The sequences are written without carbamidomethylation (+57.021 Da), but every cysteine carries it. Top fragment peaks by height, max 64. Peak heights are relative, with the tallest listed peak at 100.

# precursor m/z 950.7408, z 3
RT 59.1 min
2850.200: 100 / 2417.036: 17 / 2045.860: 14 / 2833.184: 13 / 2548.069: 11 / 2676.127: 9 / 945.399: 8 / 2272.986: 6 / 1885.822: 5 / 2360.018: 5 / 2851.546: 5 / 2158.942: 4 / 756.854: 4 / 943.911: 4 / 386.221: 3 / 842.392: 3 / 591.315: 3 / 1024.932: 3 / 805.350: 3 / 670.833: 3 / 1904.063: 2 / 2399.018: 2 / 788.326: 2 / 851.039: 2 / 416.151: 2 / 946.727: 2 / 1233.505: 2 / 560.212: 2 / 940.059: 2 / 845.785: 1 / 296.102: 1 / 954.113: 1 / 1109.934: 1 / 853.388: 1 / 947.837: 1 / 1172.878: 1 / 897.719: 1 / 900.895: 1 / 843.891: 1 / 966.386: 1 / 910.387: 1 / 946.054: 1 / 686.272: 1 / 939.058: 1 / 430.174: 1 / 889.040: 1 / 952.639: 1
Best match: SSQMGSNLCSDGNGDCSHLCLALPGGR (confidence 99%)
Formula: C110H180N38O43S4; Calculated mass: 2849.1949 Da; Bonds covered: 12 of 26; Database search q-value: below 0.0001; Residues whose order the peaks leave open: S1-Q3, S10-D11, G12-N13, G14-D15, C16-H18, L19-L23, P24-R27
Fragment matches: 386.221 = y4, 670.833 = y12^2, 756.854 = y14^2, 842.392 = y16^2, 1885.822 = y18, 2045.860 = y19, 2158.942 = y20, 2272.986 = y21, 2360.018 = y22, 2417.036 = y23, 2548.069 = y24, 805.350 = b8, 947.837 = b18^2, 2399.018 = y23-H2O, 560.212 = b6-H2O, 788.326 = b8-NH3, 2850.200 = precursor

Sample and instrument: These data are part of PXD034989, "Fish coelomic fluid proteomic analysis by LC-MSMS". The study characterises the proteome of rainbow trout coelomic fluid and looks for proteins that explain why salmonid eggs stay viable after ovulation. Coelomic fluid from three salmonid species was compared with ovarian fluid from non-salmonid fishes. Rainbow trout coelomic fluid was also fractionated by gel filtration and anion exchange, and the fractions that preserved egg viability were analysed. Proteins were proteolysed with trypsin. What were the spectra measured on? timsTOF Pro.